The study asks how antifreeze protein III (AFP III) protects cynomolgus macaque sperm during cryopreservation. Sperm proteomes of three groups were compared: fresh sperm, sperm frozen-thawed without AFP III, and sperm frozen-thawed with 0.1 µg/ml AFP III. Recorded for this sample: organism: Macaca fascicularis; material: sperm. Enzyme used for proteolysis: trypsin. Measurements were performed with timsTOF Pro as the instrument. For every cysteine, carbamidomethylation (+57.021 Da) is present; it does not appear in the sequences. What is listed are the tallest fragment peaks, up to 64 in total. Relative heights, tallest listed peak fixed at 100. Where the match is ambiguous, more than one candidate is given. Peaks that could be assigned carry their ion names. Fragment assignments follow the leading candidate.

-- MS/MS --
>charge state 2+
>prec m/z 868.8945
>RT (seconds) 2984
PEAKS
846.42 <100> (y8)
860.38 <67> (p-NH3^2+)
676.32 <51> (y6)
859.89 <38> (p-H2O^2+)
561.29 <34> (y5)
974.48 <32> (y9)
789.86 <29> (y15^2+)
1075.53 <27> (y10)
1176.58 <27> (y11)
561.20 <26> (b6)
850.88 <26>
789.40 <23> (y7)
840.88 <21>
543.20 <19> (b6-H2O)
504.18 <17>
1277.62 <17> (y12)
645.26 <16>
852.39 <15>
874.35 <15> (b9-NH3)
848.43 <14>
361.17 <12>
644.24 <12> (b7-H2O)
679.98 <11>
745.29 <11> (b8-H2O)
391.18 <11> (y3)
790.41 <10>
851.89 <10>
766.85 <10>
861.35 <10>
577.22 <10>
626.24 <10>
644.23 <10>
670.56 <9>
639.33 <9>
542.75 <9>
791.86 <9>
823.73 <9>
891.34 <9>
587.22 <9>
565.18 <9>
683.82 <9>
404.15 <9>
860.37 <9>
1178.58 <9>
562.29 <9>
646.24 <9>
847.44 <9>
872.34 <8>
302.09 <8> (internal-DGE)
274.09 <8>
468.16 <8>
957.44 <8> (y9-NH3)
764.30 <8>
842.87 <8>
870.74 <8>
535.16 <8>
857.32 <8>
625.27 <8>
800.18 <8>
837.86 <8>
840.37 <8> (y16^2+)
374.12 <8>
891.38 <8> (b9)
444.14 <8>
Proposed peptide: GTDGETTTQGLDGLSER (prob. 0.99)
Modified residues: none; Calculated mass: 1735.7861 Da; Error: -6.7 ppm; Intensity explained: 57%; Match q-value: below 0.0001